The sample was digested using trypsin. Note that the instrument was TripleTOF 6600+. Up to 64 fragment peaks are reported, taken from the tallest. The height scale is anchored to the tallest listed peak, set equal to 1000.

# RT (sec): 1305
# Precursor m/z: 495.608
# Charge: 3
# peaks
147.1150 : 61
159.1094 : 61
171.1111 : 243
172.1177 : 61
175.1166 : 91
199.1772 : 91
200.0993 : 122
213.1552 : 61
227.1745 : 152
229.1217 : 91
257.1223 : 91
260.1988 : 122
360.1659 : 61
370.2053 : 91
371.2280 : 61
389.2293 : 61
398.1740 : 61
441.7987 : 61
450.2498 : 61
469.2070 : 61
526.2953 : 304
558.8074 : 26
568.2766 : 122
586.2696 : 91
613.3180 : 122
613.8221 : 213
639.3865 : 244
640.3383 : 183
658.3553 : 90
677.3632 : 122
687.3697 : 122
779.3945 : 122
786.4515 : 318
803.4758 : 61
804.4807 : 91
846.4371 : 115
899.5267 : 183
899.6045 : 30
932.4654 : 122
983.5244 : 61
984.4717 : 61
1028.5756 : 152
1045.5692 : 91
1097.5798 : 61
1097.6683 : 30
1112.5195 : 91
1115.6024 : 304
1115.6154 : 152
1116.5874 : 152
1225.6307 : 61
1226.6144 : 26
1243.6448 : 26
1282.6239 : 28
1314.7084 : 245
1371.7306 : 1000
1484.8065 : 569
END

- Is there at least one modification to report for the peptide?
  Nope.

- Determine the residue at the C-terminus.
  Lysine, i.e. K.

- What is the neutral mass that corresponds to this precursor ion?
  1483.802 Da = 3 × (m/z − 1.00728).

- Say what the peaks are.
  y1 at 147.1150 | b2 at 171.1111 | y2 at 260.1988 | b4 at 370.2053 | y3-H2O at 371.2280 | y4 at 526.2953 | b6-H2O at 568.2766 | b11++ at 613.3180 | y10-NH3++ at 613.8221 | y5 at 639.3865 | y12-H2O++ at 677.3632 | y6 at 786.4515 | b8 at 846.4371 | y7 at 899.5267 | y8 at 1028.5756 | y9-H2O at 1097.5798 | y9 at 1115.6154 | b11 at 1225.6307 | y10 at 1243.6448 | y11 at 1314.7084 | y12 at 1371.7306 | p at 1484.8065

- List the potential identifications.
  #1 IGAQSELFIHELK | secure

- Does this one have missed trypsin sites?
  None.